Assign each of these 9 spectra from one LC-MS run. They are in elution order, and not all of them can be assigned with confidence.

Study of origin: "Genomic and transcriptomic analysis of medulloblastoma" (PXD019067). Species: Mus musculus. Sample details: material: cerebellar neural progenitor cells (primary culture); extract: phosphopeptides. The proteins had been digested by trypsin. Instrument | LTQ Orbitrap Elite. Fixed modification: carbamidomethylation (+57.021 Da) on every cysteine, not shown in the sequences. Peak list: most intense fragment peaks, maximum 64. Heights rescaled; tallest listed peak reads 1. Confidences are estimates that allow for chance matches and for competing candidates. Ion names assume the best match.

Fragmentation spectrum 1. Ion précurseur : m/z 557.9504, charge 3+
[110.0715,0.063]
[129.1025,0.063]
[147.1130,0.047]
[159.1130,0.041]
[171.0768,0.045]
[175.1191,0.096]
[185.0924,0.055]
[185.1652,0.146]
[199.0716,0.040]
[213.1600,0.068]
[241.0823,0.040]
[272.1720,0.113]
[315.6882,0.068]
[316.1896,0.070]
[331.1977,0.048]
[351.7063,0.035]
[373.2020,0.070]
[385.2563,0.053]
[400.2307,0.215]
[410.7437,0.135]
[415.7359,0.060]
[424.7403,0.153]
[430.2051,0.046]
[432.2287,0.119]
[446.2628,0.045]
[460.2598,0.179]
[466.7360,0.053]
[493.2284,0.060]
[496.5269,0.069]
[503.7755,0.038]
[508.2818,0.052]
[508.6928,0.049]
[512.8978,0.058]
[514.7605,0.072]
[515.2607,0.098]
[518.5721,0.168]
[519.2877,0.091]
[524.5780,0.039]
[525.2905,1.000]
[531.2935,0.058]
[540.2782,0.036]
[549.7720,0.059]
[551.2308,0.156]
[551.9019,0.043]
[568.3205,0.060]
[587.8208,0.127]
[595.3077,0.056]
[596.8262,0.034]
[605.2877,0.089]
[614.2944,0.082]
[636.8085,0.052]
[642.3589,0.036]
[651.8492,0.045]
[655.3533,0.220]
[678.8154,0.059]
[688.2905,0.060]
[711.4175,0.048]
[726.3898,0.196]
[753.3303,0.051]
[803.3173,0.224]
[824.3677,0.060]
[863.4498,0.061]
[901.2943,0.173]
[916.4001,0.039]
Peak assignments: 175.1191 (y1+ +R) | 272.1720 (y2+ +P) | 385.2563 (y3+ +L) | 753.3303 (y6+ +SNS(+79.97)) | 824.3677 (y7+ +A) | 636.8085 (y11++) | 400.2307 (b3+ +RKD) | 711.4175 (b6+ +PLT) | 424.7403 (b7++ +H) | 460.2598 (b8++ +A) | 503.7755 (b9++ +S) | 568.3205 (y5-H3PO4+) | 655.3533 (y6-H3PO4+) | 726.3898 (y7-H3PO4+) | 863.4498 (y8-H3PO4+) | 432.2287 (y8-H3PO4++) | 587.8208 (y11-H3PO4++) | 415.7359 (b7-H2O++) | 595.3077 (b11-H3PO4++) | 651.8492 (b12-H3PO4++) | 525.2905 (parent-H3PO4+++) | 110.0715 (immonium H)
Putative peptide: RKDPLTHASNS(+79.97)LPR, 98%
Molecular formula: C67H115N24O24P; Precursor error: +2.4 ppm; Bonds covered: 8 of 13; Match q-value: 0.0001; Species: Mus musculus; Neutral mass: 1670.829 Da; Stretches of unproven order: R1-D3, P4-T6, N10-S11

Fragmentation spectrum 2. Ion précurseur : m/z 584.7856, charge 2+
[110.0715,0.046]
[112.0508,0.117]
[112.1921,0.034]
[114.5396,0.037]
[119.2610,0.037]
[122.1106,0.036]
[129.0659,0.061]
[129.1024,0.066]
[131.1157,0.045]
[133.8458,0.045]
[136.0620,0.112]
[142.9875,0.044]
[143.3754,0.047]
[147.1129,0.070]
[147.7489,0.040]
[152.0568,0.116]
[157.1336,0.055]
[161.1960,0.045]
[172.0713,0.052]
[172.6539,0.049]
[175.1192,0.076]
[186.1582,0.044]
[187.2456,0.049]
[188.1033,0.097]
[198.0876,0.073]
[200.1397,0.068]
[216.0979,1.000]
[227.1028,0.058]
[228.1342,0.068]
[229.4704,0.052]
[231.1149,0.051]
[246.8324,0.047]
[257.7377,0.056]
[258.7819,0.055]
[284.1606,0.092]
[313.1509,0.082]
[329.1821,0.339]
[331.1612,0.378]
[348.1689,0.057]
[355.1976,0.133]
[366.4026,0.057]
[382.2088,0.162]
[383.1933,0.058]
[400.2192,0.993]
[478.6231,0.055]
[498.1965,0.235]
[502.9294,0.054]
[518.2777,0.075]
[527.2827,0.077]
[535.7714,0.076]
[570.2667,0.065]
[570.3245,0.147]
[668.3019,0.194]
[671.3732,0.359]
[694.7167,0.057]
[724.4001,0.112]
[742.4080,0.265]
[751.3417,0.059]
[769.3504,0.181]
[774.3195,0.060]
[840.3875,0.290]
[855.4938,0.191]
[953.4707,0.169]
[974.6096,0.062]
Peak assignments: 147.1129 (y1+ +K) | 498.1965 (y4+ +PSS(+79.97)) | 668.3019 (y6+ +GL) | 769.3504 (y7+ +T) | 840.3875 (y8+ +A) | 953.4707 (y9+ +L) | 216.0979 (b2+ +TN) | 329.1821 (b3+ +L) | 400.2192 (b4+ +A) | 671.3732 (b7+ +TGL) | 129.1024 (y1-H2O+) | 570.3245 (y6-H3PO4+) | 751.3417 (y7-H2O+) | 742.4080 (y8-H3PO4+) | 855.4938 (y9-H3PO4+) | 198.0876 (b2-H2O+) | 382.2088 (b4-H2O+) | 383.1933 (b4-NH3+) | 188.1033 (a2+) | 200.1397 (internal-NL-CO) | 228.1342 (internal-NL) | 355.1976 (internal-GLPS)
Putative peptide: TNLATGLPSS(+79.97)K, 70%; else TNLATGLPS(+79.97)SK, 30%
The peaks do not settle the modification site.
Species: Mus musculus; Neutral mass: 1167.557 Da

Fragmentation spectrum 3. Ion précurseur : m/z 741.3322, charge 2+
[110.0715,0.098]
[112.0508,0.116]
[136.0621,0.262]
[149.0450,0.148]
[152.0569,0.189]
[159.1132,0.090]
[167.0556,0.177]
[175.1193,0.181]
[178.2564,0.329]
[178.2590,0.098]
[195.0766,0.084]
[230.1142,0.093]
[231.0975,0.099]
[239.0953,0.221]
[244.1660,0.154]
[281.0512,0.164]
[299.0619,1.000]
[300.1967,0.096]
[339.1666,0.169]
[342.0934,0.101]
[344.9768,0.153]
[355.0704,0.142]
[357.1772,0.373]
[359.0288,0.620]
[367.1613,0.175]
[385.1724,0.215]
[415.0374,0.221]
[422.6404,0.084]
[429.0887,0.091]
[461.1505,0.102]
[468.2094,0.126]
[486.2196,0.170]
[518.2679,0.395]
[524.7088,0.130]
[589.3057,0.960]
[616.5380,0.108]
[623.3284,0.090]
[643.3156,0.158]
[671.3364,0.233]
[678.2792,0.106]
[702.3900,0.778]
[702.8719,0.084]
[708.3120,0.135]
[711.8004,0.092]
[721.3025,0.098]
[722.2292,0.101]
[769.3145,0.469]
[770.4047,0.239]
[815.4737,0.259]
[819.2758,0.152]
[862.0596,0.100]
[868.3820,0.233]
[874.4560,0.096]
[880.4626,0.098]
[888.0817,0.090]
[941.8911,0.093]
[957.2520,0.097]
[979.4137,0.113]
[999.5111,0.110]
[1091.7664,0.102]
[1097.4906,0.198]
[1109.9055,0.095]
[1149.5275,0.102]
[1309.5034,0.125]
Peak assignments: 244.1660 (y2+ +PK) | 769.3145 (y6+) | 868.3820 (y7+ +V) | 1097.4906 (y9+ +TQ) | 385.1724 (b4+) | 486.2196 (b5+ +T) | 671.3364 (y6-H3PO4+) | 770.4047 (y7-H3PO4+) | 979.4137 (y8-NH3+) | 999.5111 (y9-H3PO4+) | 367.1613 (b4-H2O+) | 468.2094 (b5-H2O+) | 357.1772 (a4+)
Putative peptide: (-17.03)-QSSVTQVTEQS(+79.97)PK, 90%
Molecular formula: C58H97N16O27P; Precursor error: +3.5 ppm; Bonds covered: 5 of 12; Neutral mass: 1480.650 Da; Stretches of unproven order: Q1-V4, T8-S11, P12-K13

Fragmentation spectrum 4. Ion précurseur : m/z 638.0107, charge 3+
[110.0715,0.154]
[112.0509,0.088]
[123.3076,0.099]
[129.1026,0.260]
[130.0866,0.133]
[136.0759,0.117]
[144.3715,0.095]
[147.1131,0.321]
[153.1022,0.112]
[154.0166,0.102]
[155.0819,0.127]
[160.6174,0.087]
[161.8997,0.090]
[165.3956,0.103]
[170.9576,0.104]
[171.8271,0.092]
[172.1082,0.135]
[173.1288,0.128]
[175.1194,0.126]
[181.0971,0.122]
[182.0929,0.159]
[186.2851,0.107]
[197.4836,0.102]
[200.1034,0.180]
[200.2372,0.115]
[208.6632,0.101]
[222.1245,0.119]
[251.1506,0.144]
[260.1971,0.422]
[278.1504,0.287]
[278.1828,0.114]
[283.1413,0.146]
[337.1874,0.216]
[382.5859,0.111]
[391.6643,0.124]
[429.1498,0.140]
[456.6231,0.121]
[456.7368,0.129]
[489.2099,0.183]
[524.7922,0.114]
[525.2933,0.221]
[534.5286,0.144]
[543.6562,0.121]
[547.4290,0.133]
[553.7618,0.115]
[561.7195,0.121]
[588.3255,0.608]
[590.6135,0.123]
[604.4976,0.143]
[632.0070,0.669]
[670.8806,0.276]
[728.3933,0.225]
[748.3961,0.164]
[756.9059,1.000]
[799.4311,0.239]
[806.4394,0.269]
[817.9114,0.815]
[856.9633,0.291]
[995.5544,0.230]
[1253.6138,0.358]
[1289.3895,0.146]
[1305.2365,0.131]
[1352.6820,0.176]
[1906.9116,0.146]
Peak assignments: 147.1131 (y1+ +K) | 260.1971 (y2+ +L) | 670.8806 (y12++) | 728.3933 (y13++ +D) | 756.9059 (y14++ +G) | 806.4394 (y15++ +V) | 856.9633 (y16++ +T) | 200.1034 (b2+ +QA) | 129.1026 (y1-H2O+) | 130.0866 (y1-NH3+) | 748.3961 (y14-NH3++) | 182.0929 (b2-H2O+) | 283.1413 (b3-H2O+) | 817.9114 (b16-H2O++) | 172.1082 (a2+) | 632.0070 (parent-H2O+++) | 155.0819 (internal-PG)
Putative peptide: QATVGDVNTDRPGLLDLK, 90%
Molecular formula: C81H138N24O29; Precursor error: +2.2 ppm; Bonds covered: 7 of 17; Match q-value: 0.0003; Species: Mus musculus; Neutral mass: 1911.010 Da; Stretches of unproven order: Q1-A2, V7-D16

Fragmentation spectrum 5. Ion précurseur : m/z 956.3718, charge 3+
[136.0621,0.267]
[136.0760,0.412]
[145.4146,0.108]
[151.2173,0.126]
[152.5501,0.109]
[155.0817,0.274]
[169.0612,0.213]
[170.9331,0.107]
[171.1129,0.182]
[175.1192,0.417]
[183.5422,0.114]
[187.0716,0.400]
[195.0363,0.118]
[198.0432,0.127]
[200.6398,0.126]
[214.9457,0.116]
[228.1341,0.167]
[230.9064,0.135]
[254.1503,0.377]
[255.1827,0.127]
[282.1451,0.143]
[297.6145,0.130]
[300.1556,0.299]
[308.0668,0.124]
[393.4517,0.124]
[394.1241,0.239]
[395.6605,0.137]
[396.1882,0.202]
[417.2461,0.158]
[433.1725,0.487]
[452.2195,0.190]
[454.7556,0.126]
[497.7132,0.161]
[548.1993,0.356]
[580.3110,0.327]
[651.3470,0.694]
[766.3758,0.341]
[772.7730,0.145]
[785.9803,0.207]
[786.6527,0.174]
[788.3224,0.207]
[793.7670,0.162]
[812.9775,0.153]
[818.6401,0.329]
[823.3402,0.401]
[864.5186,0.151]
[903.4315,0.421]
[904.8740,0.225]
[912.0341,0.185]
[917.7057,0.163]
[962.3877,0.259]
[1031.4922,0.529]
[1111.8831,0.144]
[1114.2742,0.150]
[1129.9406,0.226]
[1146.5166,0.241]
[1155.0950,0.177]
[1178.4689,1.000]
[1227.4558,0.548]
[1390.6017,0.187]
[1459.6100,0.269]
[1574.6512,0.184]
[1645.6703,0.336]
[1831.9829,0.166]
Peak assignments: 175.1192 (y1+ +R) | 417.2461 (y3+ +LE) | 580.3110 (y4+ +Y) | 651.3470 (y5+ +A) | 766.3758 (y6+ +D) | 903.4315 (y7+ +H) | 452.2195 (y7++) | 1031.4922 (y8+ +Q) | 1146.5166 (y9+ +D) | 1390.6017 (y11+ +DE) | 1227.4558 (y20++) | 187.0716 (b2+ +EG) | 300.1556 (b3+ +I) | 1459.6100 (y12-H3PO4+) | 1574.6512 (y13-H3PO4+) | 1645.6703 (y14-H3PO4+) | 823.3402 (y14-H3PO4++) | 904.8740 (y15-H3PO4++) | 962.3877 (y16-H3PO4++) | 1129.9406 (y19-H3PO4++) | 169.0612 (b2-H2O+) | 282.1451 (b3-H2O+) | 396.1882 (b4-H2O+) | 1178.4689 (b11-NH3+) | 155.0817 (internal-PG) | 171.1129 (internal-GI) | 228.1341 (internal-IN) | 394.1241 (internal-YDD) | 433.1725 (internal-PGYD) | 548.1993 (internal-PGYDD) | 136.0760 (immonium Y)
Putative peptide: EGINPGYDDYADS(+79.97)DEDQHDAYLER, 99%
Molecular formula: C117H164N31O52P; Precursor error: +2.0 ppm; Bonds covered: 12 of 23; Species: Mus musculus; Neutral mass: 2866.094 Da; Stretches of unproven order: E1-G2, P5-S13, D14-E15, L22-E23

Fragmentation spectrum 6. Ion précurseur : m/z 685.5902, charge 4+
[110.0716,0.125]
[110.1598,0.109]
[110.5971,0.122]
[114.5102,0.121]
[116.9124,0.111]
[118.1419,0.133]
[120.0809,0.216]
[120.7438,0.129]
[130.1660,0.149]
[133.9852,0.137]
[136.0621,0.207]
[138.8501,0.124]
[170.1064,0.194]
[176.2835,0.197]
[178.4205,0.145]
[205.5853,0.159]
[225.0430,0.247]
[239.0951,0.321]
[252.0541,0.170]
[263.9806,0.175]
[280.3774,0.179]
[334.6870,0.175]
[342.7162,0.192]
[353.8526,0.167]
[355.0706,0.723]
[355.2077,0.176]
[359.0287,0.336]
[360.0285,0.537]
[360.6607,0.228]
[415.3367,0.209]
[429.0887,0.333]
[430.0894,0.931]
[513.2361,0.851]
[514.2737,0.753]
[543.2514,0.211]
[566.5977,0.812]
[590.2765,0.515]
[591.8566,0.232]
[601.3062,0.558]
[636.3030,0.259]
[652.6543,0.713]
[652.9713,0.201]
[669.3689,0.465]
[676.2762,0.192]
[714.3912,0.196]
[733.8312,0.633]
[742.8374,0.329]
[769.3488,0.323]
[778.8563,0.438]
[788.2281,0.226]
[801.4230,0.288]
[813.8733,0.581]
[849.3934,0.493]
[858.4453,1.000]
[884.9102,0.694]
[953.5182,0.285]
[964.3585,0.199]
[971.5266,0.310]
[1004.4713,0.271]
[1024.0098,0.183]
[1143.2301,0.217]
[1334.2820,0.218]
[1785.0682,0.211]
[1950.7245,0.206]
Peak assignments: 514.2737 (y6+) | 601.3062 (y7+ +S) | 714.3912 (y8+ +L) | 801.4230 (y9+ +S) | 858.4453 (y10+ +G) | 971.5266 (y11+ +L) | 742.8374 (b15++) | 813.8733 (b17++ +AA) | 849.3934 (b18++ +A) | 566.5977 (b18+++) | 884.9102 (b19++ +A) | 590.2765 (b19+++) | 953.5182 (y11-H2O+) | 733.8312 (b15-H2O++) | 769.3488 (b16-H2O++) | 1004.4713 (b22-H2O++) | 355.2077 (internal-PTR) | 110.0716 (immonium H)
Putative peptide: GSQHS(+79.97)PTRPAAAAATAAAALGSLSGPGGAR, 75%; else GS(+79.97)QHSPTRPAAAAATAAAALGSLSGPGGAR, 10%
The peaks do not settle the modification site.
Species: Mus musculus; Neutral mass: 2738.332 Da

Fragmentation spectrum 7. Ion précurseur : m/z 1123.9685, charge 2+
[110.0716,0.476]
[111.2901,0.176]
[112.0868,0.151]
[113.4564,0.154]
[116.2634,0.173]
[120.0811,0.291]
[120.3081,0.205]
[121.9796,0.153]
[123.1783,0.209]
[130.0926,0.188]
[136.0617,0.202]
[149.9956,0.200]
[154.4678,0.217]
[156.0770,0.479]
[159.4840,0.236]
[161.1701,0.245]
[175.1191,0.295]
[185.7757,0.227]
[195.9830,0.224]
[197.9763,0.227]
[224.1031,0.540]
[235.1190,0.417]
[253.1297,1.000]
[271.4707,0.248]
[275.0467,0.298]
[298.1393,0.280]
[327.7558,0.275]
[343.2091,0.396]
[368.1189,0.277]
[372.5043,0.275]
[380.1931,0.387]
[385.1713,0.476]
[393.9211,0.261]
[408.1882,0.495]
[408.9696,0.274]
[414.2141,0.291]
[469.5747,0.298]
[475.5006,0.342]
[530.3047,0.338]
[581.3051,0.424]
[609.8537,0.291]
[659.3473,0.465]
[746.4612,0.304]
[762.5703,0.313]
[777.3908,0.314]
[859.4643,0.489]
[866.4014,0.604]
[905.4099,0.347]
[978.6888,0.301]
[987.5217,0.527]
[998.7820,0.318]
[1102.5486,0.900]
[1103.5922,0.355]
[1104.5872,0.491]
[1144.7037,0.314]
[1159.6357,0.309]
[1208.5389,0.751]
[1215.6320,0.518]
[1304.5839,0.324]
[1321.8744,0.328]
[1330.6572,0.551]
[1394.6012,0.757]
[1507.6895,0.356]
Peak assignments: 175.1191 (y1+ +R) | 343.2091 (y3+ +AP) | 777.3908 (y7+) | 1208.5389 (y11+) | 1394.6012 (y13+ +GE) | 1507.6895 (y14+ +I) | 112.0868 (immonium R-NH3) | 120.0811 (immonium F)
Putative peptide: QNS(+79.97)LGCIGECGVDSAFEAPR, 90%
Molecular formula: C88H140N27O36PS2; Precursor error: +4.1 ppm; Bonds covered: 6 of 19; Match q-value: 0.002; Species: Mus musculus; Neutral mass: 2245.922 Da; Stretches of unproven order: Q1-C6, G8-E9, C10-D13, S14-E17, A18-P19

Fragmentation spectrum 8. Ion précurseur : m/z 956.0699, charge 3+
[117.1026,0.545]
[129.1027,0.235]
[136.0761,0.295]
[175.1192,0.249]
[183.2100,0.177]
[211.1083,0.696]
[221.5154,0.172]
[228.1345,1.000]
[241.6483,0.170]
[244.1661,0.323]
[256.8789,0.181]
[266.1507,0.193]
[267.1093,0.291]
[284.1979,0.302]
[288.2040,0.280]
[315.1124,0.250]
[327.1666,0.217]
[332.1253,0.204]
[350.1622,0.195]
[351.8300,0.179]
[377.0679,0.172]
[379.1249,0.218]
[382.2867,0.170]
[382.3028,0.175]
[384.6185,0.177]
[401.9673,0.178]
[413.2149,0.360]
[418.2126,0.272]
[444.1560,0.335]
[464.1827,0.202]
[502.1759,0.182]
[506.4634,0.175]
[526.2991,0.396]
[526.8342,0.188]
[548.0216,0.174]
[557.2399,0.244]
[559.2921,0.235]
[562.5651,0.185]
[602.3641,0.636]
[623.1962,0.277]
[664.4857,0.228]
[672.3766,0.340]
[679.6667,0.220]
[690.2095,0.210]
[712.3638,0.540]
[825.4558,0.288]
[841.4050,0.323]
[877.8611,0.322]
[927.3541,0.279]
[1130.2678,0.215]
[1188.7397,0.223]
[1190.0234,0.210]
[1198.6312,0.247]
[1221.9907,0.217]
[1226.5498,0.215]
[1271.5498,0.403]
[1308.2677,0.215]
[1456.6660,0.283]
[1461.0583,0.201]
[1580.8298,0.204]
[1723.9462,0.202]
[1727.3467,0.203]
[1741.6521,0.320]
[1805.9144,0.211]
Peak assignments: 413.2149 (y3+ +HEK) | 526.2991 (y4+ +I) | 712.3638 (y6+ +GE) | 841.4050 (y7+ +E) | 228.1345 (b2+ +VQ) | 129.1027 (y1-H2O+) | 1741.6521 (y15-H3PO4+) | 211.1083 (b2-NH3+) | 284.1979 (internal-GLI) | 136.0761 (immonium Y)
Putative peptide: VQSGMGLILQGYES(+79.97)GS(+79.97)EEEGEIHEK, 50%; else VQSGMGLILQGY(+79.97)ESGS(+79.97)EEEGEIHEK, 20%; else VQSGMGLILQGY(+79.97)ES(+79.97)GSEEEGEIHEK, 15%; else VQS(+79.97)GMGLILQGYES(+79.97)GSEEEGEIHEK, 5%
The peaks do not settle the modification site.
Neutral mass: 2865.188 Da

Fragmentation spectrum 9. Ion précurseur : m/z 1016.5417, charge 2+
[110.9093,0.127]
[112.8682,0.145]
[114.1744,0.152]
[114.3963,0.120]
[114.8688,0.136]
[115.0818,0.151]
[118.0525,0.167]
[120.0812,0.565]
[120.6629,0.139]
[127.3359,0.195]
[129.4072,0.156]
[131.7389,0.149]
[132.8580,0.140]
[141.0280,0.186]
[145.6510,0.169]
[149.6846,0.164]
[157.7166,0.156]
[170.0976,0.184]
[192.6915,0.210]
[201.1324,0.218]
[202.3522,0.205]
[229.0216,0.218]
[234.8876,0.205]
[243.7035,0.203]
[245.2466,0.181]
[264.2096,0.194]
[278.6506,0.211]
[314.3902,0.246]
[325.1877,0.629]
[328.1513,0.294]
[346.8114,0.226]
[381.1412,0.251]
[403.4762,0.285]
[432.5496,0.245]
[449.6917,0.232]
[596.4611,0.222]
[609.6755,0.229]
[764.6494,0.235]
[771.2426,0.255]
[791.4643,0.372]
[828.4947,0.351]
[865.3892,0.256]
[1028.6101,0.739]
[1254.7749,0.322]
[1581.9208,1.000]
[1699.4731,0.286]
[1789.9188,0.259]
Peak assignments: 828.4947 (y8+) | 1028.6101 (y10+ +TV) | 1254.7749 (y12+ +IL) | 1581.9208 (y15+ +PET) | 791.4643 (y15++) | 328.1513 (internal-PET)
Putative peptide: S(+79.97)SPVPETILTVTPAATVLR, 30%; else SS(+79.97)PVPETILTVTPAATVLR, 30%
The peaks do not settle the modification site.
Neutral mass: 2031.069 Da